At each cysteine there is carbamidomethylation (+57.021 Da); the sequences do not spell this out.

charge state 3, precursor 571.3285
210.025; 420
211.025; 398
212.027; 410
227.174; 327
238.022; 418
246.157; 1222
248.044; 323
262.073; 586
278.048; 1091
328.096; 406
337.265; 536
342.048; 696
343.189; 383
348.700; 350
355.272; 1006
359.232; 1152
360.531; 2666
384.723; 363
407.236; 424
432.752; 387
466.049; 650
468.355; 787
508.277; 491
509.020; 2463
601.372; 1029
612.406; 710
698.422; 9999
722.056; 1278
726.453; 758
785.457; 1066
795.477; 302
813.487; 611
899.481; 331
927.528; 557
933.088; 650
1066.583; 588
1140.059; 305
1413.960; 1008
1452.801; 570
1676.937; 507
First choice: KIILGSNSNSPELIAR
P(correct): 0.99
Mass error: +0.5 ppm
Matched intensity: 51%
Cleavages seen: 9 of 15
Organism: Saccharomyces cerevisiae
Measured neutral mass: 1710.964 Da
Identified fragments: 227.174 [internal II]; 246.157 [y2]; 337.265 [b3-18]; 355.272 [b3]; 468.355 [b4]; 601.372 [y5]; 612.406 [b6]; 698.422 [y6]; 726.453 [b7]; 785.457 [y7]; 795.477 [b8-18]; 813.487 [b8]; 927.528 [b9]; 1452.801 [y14-18]

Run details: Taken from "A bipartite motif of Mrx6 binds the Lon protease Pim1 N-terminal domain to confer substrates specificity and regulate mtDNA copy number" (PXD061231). This sample is of Saccharomyces cerevisiae origin. Sample details: material: mitochondria. Digest: trypsin. Run on impact II. Processing: isotope clusters collapsed and converted to charge 1; other peaks left as measured.